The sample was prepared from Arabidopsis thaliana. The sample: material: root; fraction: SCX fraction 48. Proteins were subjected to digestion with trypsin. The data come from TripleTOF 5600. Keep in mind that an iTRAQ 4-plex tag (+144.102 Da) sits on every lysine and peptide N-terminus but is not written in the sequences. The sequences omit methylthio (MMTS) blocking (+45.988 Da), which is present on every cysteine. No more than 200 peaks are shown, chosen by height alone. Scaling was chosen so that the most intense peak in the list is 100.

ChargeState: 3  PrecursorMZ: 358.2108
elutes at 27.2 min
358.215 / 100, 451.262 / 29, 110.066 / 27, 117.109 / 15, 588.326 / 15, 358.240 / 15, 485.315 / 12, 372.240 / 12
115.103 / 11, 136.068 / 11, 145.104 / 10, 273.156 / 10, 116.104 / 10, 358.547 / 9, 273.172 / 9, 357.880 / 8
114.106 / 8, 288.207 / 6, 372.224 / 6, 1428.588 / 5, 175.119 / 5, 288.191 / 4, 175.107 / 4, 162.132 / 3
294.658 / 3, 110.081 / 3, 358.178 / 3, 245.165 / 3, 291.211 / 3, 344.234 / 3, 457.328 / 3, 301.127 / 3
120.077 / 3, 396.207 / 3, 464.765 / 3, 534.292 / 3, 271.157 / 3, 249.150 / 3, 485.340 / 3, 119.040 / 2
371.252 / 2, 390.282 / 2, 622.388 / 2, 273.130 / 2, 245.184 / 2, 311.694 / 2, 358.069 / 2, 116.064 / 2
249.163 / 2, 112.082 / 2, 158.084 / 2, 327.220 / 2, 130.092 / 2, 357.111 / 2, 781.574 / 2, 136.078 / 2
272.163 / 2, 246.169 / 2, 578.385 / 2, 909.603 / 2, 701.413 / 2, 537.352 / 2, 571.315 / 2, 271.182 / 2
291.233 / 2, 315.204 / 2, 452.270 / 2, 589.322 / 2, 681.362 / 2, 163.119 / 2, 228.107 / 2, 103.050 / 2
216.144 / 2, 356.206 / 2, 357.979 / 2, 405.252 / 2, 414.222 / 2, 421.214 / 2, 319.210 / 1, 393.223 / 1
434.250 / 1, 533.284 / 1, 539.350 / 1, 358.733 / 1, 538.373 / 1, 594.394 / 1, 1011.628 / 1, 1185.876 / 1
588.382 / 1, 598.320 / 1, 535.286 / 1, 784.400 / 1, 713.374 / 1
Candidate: QVLHYLR
How sure: very likely, 90%
Calculated mass: 1071.6311 Da; Precursor mass error: -19.1 ppm; Intensity explained: 31%; Bond coverage: 6 of 6; Measured neutral mass: 1071.611 Da
Annotation:
114.106 tag reporter
115.103 tag reporter
116.104 tag reporter
117.109 tag reporter
136.078 imm. Y
175.119 y1
271.182 y2-NH3
273.172 b1
288.207 y2
311.694 b4²⁺
372.240 b2
393.223 b5²⁺
434.250 y3-NH3
451.262 y3
452.270 y3+i
457.328 a3
485.315 b3
588.326 y4
622.388 b4
701.413 y5